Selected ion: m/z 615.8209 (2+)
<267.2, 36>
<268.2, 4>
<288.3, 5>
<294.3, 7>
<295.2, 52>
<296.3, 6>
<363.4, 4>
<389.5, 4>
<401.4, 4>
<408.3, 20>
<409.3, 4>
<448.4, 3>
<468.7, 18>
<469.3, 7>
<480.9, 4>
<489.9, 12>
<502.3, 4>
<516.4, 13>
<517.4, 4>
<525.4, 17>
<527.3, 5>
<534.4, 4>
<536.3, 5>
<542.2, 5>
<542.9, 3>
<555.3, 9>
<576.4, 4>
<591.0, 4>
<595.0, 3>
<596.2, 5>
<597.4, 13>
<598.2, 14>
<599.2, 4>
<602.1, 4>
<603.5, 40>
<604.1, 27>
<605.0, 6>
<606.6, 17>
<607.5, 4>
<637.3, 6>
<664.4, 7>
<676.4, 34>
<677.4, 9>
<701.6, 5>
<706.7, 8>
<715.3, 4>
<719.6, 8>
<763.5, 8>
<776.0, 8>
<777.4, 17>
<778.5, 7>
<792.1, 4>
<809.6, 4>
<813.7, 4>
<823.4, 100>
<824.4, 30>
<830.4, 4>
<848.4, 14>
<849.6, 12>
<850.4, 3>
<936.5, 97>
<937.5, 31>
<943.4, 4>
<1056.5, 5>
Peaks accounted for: {"y2": 288.3, "y3": 401.4, "y4": 516.4, "y5": 676.4, "y6": 823.4, "y7": 936.5, "y7^2": 468.7, "b2": 295.2, "b3": 408.3, "b4": 555.3, "b5": 715.3, "b6": 830.4, "b7": 943.4, "b8": 1056.5, "a2": 267.2, "a4": 527.3, "precursor-18^2": 606.6, "b3 iso1": 409.3, "y4 iso1": 517.4, "y5 iso1": 677.4, "y6 iso1": 824.4, "y7 iso1": 937.5}
Best candidate: FFIFC(+57.02)DILR, 0.99
Modifications: carbamidomethylation on C5 | Formula: C60H87N13O13S | Mass error: +0.4 ppm | Matched intensity: 60% | Bonds covered: 7 of 8 | Measured neutral mass: 1229.627 Da | Order not shown by the fragments: none

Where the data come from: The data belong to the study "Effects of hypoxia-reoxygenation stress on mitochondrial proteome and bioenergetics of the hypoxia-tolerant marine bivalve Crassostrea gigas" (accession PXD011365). Sampled organism(s): Magallana gigas. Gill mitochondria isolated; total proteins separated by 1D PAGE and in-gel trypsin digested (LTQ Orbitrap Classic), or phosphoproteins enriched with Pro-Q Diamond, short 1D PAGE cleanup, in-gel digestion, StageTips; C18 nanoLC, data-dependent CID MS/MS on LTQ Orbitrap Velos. The sample: material: gill mitochondria; extract: phosphoprotein-enriched mitochondrial proteins. Proteolytic enzyme: trypsin. Fragments were measured at unit resolution, so match them within 0.5 m/z.